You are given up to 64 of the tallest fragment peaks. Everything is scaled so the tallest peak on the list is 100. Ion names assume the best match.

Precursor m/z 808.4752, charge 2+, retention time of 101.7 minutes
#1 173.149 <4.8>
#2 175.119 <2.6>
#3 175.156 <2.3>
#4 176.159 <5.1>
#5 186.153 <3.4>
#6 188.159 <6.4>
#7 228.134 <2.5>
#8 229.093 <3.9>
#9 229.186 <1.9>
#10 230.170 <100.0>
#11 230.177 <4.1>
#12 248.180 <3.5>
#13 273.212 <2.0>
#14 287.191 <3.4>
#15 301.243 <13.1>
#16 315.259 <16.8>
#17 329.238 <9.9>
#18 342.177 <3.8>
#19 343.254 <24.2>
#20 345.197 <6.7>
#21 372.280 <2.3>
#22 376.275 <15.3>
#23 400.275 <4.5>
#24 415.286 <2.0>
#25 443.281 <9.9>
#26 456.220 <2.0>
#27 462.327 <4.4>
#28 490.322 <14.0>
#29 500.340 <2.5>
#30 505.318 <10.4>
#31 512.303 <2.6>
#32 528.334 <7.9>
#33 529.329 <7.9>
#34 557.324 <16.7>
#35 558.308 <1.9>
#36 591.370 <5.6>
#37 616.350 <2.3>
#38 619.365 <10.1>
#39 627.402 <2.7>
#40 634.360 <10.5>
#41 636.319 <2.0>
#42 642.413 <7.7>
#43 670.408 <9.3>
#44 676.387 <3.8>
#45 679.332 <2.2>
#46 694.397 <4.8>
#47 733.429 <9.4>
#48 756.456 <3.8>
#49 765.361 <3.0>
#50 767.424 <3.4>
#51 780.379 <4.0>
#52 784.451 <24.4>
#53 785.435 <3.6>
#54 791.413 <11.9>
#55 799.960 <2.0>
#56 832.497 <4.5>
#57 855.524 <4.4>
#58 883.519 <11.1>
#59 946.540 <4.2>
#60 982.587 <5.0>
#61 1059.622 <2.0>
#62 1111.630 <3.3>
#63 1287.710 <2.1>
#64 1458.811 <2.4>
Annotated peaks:
376.275 → y(1) +K[+229.1629]
505.318 → y(2) +E
634.360 → y(3) +E
733.429 → y(4) +V
832.497 → y(5) +V
946.540 → y(6) +N
1059.622 → y(7) +L
1287.710 → y(9) +NN
329.238 → b(1) +[+229.1629]-V
443.281 → b(2) +N
557.324 → b(3) +N
670.408 → b(4) +L
784.451 → b(5) +N
883.519 → b(6) +V
982.587 → b(7) +V
1111.630 → b(8) +E
616.350 → y(3)-H2O
767.424 → b(5)-NH3
301.243 → a(1)
415.286 → a(2)
529.329 → a(3)
642.413 → a(4)
756.456 → a(5)
855.524 → a(6)
799.960 → p-NH3²⁺
342.177 → int(NNL)
456.220 → int(NNLN)
230.170 → cleaved tag
Best hit: [+229.1629]-VNNLNVVEEK[+229.1629]
Confidence: 0.99
Mods: a TMT 6/10/11-plex tag on the N-terminus and a TMT 6/10/11-plex tag on K10
Calculated mass: 1614.9347 Da
Mass error: +0.7 ppm
Intensity explained: 61%
Backbone bonds with an ion: 9 of 9
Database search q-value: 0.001
Precursor neutral mass: 1614.936 Da
Peptide ends: one end was not made by the enzyme

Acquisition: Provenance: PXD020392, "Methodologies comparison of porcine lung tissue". The specimen is from Sus scrofa domesticus. Sample conditions: material: lung tissue; tmt mix: control and hydrogen sulfide inhalation lung samples; fraction: fraction 4. Proteins were digested with trypsin. Acquisition details: instrument Orbitrap Fusion Lumos, fragmentation HCD.